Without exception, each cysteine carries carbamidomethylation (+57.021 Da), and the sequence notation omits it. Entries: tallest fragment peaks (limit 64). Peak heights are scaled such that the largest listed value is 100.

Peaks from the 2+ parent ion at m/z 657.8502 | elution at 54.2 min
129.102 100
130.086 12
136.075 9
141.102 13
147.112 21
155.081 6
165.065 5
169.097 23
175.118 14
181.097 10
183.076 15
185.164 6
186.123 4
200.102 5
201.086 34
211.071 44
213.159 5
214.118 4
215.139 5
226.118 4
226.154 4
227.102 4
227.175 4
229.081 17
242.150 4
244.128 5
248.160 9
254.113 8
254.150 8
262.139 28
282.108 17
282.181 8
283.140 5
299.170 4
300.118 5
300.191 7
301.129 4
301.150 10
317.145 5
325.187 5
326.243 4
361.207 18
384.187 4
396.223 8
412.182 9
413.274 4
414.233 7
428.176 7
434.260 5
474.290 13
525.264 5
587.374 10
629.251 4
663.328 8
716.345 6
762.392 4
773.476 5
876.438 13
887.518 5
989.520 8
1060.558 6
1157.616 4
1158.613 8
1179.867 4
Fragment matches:
y1 +K 147.11
y2 +D 262.14
y3 +V 361.21
y4 +I 474.29
y5 +I 587.37
y7 +SV 773.48
y8 +N 887.52
b2 +(+26.02)-DS 229.08
b3 +A 300.12
b4 +Q 428.18
b6 +NS 629.25
y1-H2O 129.10
y1-NH3 130.09
y2-H2O 244.13
b2-H2O 211.07
b3-H2O 282.11
a2 201.09
internal-SVI-H2O 282.18
internal-NSV-H2O 283.14
internal-SVI 300.19
internal-NSV 301.15
internal-VII 326.24
internal-SVII 413.27
internal-NSVI 414.23
Peptide: (+26.02)-DSAQNSVIIVDK
Certainty: 90%
Calculated mass: 1313.6827 Da
Precursor error: +2.4 ppm
Explained intensity: 58%
Protein match: Transferrin receptor protein 1 (TFRC, P02786)
Order not fixed by the main ion series: D1-S2

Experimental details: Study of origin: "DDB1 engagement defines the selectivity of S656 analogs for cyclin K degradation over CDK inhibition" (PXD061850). Sample from Homo sapiens. Recorded for this sample: strain: OCI-AML5; material: cells. Digestion of the proteins employed trypsin. The fragmentation method was HCD, and the measurements were made on Q Exactive HF.